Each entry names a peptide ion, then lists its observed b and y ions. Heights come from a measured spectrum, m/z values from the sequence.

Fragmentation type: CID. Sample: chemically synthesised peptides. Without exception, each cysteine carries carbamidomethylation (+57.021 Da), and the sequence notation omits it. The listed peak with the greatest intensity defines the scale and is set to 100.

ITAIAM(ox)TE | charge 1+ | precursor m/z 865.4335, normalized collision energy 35
286.176	5	b3
396.144	27	y3
399.260	6	b4
467.181	47	y4
470.297	19	b5
580.265	29	y5
617.333	100	b6
651.302	57	y6
718.380	94	b7
752.349	9	y7

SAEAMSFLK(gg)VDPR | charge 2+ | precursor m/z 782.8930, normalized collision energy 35
272.172	94	y2
288.119	2	b3
359.156	4	b4
387.199	9	y3
486.267	10	y4
490.197	6	b5
538.298	2	y8++
577.229	3	b6
603.819	2	y9++
639.337	4	y10++
647.311	1	b11++
695.837	2	b12++
703.858	4	y11++
724.297	5	b7
728.405	29	y5
739.377	2	y12++
837.381	9	b8
841.489	21	y6
988.557	16	y7
1075.589	32	y8
1079.519	19	b9
1178.587	28	b10
1206.630	8	y9
1277.667	2	y10
1293.614	100	b11

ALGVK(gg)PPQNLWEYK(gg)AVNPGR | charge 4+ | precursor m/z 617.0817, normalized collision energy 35
185.128	1	b2
242.150	1	b3
329.193	3	y3
341.218	2	b4
428.243	1	y7++
443.236	4	y4
509.775	2	y8++
542.305	2	y5
566.827	3	b10++
574.296	2	y9++
583.356	9	b5
595.973	2	y14+++
628.323	22	y15+++
667.336	9	y10++
709.036	10	y16+++
724.388	2	b12++
742.059	3	y17+++
761.066	100	y18+++
780.900	4	y12++
941.982	12	y15++

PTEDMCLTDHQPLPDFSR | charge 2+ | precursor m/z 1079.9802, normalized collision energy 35
409.219	22	y3
443.177	7	b4
524.246	1	y4
574.218	3	b5
600.737	1	b10++
621.299	41	y5
656.818	2	y11++
664.766	2	b11++
713.360	1	y12++
734.248	9	b6
793.375	6	y13++
818.361	8	b14++
831.436	100	y7
847.332	5	b7
858.895	15	y14++
875.874	1	b15++
916.409	9	y15++
948.380	10	b8
949.408	5	b16++
959.495	18	y8
980.930	11	y16++
992.924	3	b17++
1031.454	14	y17++
1063.407	25	b9
1096.553	46	y9
1200.466	22	b10
1211.580	18	y10
1312.628	20	y11
1328.525	75	b11
1425.577	10	b12
1538.661	34	b13
1585.743	8	y13
1716.783	6	y14
1750.741	15	b15
1831.810	2	y15
1897.810	2	b16
1984.842	2	b17

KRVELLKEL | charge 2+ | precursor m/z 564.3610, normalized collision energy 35
261.145	3	y2
285.203	2	b2
370.245	2	b6++
389.239	10	y3
434.292	43	b7++
498.814	100	b8++
500.314	5	y8++
502.324	3	y4
513.314	7	b4
615.408	3	y5
626.398	9	b5
739.482	37	b6
843.519	2	y7
867.577	34	b7

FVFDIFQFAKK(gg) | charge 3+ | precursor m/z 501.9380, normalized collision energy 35
247.144	14	b2
261.156	3	y1
304.182	3	y4++
368.211	2	y5++
389.251	4	y2
394.213	2	b3
441.745	7	y6++
460.288	5	y3
555.801	5	y8++
607.356	10	y4
622.324	9	b5
629.335	100	y9++
678.869	2	y10++
735.415	3	y5
769.392	2	b6
897.451	2	b7

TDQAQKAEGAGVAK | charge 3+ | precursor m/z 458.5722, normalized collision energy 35
147.113	3	y1
159.113	1	y3++
187.624	2	y4++
217.082	18	b2
218.150	6	y2
223.142	1	y5++
251.653	2	y6++
316.174	2	y7++
317.218	3	y3
336.669	2	b6++
345.140	14	b3
351.693	5	y8++
372.188	11	b7++
374.240	15	y4
416.178	18	b4
436.709	46	b8++
445.277	14	y5
479.769	15	y10++
500.738	2	b10++
502.298	56	y6
515.288	68	y11++
529.249	6	b11++
544.236	24	b5
578.783	8	b12++
579.317	100	y12++
614.302	8	b13++
631.341	25	y7
636.831	32	y13++
672.331	3	b6
702.378	8	y8
743.368	5	b7
830.473	1	y9
872.411	3	b8

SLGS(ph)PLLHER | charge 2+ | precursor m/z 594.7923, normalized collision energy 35
175.119	6	y1
201.123	13	b2
258.145	2	b3
304.162	23	y2
334.198	2	y5++
382.724	18	y6++
425.143	9	b4
441.220	75	y3
466.223	15	y7++
494.734	49	y8++
507.736	9	b9++
551.276	10	y9++
554.305	42	y4
667.389	6	y5
748.364	4	b7
764.441	100	y6
885.423	9	b8
931.440	3	y7
988.461	24	y8
1014.466	9	b9

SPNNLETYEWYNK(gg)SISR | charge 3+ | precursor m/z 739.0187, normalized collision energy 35
262.151	20	y2
299.135	3	b3
352.706	7	y5++
375.235	18	y3
409.728	17	y6++
413.178	9	b4
462.267	96	y4
491.259	53	y7++
526.262	25	b5
584.299	71	y8++
648.820	13	y9++
655.305	20	b6
704.405	56	y5
730.352	9	y10++
756.352	9	b7
780.876	30	y11++
818.448	100	y6
845.397	70	y12++
877.394	7	b13++
901.939	36	y13++
919.416	9	b8
920.910	5	b14++
958.961	22	y14++
977.453	1	b15++
981.511	60	y7
1015.982	22	y15++
1020.969	3	b16++
1048.458	38	b9
1064.508	2	y16++
1167.591	25	y8
1234.537	19	b10
1296.633	8	y9
1397.601	5	b11
1459.696	2	y10
1511.644	2	b12
1560.744	1	y11

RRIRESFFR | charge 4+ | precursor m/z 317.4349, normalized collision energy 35
142.769	1	b3+++
157.108	12	b2++
161.597	4	y2++
175.119	40	y1
194.803	16	b4+++
213.650	5	b3++
235.132	10	y3++
237.817	47	b5+++
266.828	27	b6+++
278.648	4	y4++
281.149	8	y6+++
291.701	14	b4++
313.210	74	b2
322.187	87	y2
343.169	4	y5++
356.222	9	b5++
364.874	23	b8+++
370.877	100	y8+++
399.738	3	b6++
421.219	4	y6++
426.294	4	b3
469.256	21	y3
473.272	9	b7++
477.761	18	y7++
546.807	3	b8++
555.812	3	y8++
556.288	19	y4